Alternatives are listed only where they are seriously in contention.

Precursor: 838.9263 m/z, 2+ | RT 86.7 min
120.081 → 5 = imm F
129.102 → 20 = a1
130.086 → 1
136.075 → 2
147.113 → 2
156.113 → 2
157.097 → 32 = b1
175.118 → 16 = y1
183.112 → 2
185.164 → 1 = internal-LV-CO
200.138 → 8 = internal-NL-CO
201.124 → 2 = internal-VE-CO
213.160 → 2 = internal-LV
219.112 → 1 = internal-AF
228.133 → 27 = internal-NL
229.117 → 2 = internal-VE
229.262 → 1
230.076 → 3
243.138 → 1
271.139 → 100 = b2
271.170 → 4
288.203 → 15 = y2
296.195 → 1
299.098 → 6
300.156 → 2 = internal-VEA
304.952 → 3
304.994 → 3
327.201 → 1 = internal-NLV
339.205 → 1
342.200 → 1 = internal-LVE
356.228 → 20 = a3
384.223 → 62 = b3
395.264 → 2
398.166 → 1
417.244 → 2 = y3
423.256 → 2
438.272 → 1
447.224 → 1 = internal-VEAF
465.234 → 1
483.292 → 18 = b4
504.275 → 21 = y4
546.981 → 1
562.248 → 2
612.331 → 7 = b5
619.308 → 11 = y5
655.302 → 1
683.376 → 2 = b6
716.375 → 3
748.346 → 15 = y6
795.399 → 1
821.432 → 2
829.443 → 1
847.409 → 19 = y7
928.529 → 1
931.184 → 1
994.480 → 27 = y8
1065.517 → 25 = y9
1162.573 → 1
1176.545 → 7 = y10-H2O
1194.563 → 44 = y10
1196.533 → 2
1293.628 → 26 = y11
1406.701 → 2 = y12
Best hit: [Carbamyl]-LNLVEAFVEDSELR (confidence 90%)
Mods: carbamylation on the N-terminus
Mass error: -2.2 ppm
Intensity explained: 90%
Backbone bonds with an ion: 13 of 13
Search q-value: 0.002

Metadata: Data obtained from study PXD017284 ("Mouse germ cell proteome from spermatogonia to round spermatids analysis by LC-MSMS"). The sample derives from Mus musculus. Lysis in urea/thiourea/SDS buffer, DTT reduction, IAM alkylation, trypsin digestion; high-pH reversed-phase fractionation into five fractions; Ultimate 3000 nanoLC with Q Exactive HF data-dependent MS/MS. Conditions of this sample: material: male germ cells; fraction: fraction 1. Digestion was done with trypsin. Instrument: Q Exactive HF; fragmentation: HCD.